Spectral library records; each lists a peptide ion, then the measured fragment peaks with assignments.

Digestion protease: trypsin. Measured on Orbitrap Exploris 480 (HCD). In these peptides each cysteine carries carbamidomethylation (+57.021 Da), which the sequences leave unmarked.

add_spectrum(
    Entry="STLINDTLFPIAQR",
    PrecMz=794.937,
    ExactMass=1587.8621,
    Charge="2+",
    msms=[(1400.785, 2, "y_12"), (1363.682, 4), (1298.679, 2), (1287.704, 23, "y_11"), (1270.681, 4, "y_11-NH3"), (1207.594, 4), (1185.574, 3), (1174.621, 100, "y_10"), (1157.599, 11, "y_10-NH3"), (1156.609, 6, "y_10-H2O"), (1071.583, 3), (1060.578, 34, "y_9"), (1042.566, 3, "y_9-H2O"), (979.480, 3), (945.551, 38, "y_8"), (866.399, 4), (844.503, 31, "y_7"), (841.437, 2, "b_8-NH3"), (745.374, 3, "b_7"), (731.419, 66, "y_6"), (728.348, 2, "b_7-NH3"), (727.362, 3, "b_7-H2O"), (710.334, 4), (709.351, 3), (644.323, 2, "b_6"), (591.276, 2), (584.351, 90, "y_5"), (567.324, 5, "y_5-NH3"), (557.292, 4), (498.292, 2), (487.298, 3, "y_4"), (456.244, 3, "internal-LIND"), (444.208, 5, "internal-INDT"), (427.179, 3), (426.198, 5), (415.255, 9, "b_4"), (397.244, 3, "b_4-H2O"), (387.260, 6, "a_4"), (387.165, 3), (374.214, 15, "y_3"), (343.161, 4, "internal-IND"), (341.217, 2, "internal-LIN"), (331.125, 4, "internal-NDT"), (313.114, 3, "internal-NDT-H2O"), (302.171, 36, "b_3"), (284.160, 80, "b_3-H2O"), (231.113, 2), (228.134, 3, "internal-IN"), (227.175, 7, "internal-LI"), (215.139, 3, "internal-TL"), (199.180, 13, "internal-LI-CO"), (189.087, 13, "b_2"), (187.144, 3, "internal-TL-CO"), (175.119, 10, "y_1"), (171.076, 7, "b_2-H2O"), (161.092, 4, "a_2"), (147.112, 2), (143.081, 2), (136.076, 2), (130.625, 2), (130.514, 5), (120.081, 4, "immonium F"), (116.071, 2), (101.071, 4, "immonium Q")]
)
Match probability: 0.99